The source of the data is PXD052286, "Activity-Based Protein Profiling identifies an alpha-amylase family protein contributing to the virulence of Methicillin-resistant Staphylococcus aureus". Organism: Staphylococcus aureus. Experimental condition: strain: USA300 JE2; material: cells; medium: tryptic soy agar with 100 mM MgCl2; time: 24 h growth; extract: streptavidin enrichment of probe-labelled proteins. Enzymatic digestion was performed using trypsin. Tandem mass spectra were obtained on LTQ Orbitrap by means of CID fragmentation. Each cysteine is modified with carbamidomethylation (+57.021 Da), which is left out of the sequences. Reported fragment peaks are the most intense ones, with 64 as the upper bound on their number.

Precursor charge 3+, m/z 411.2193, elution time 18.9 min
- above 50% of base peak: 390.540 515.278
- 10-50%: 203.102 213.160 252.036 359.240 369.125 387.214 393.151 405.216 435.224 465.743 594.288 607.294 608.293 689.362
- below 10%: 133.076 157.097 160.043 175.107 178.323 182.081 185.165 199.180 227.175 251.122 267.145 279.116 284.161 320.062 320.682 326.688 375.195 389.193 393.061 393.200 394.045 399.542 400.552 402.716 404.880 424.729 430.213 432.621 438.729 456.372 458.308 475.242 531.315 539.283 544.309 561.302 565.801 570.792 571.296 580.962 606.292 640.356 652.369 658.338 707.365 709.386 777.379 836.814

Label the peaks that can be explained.
475.242 = y3+; 465.743 = y7++; 515.278 = y8++; 565.801 = y9++; 203.102 = b2+; 658.338 = b6+; 284.161 = b3-H2O+; 175.107 = a2+; 405.216 = precursor-H2O+++

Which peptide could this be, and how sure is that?
TTVINEVYHR - 0.90

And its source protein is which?
Thymidylate kinase (tmk, P65248), residues 16 to 25.

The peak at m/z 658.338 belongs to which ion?
It is b6+ at m/z 658.338: the first 6 residues (TTVINE), charge 1+.

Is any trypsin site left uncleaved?
None were missed.

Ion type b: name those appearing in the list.
b2 and b6.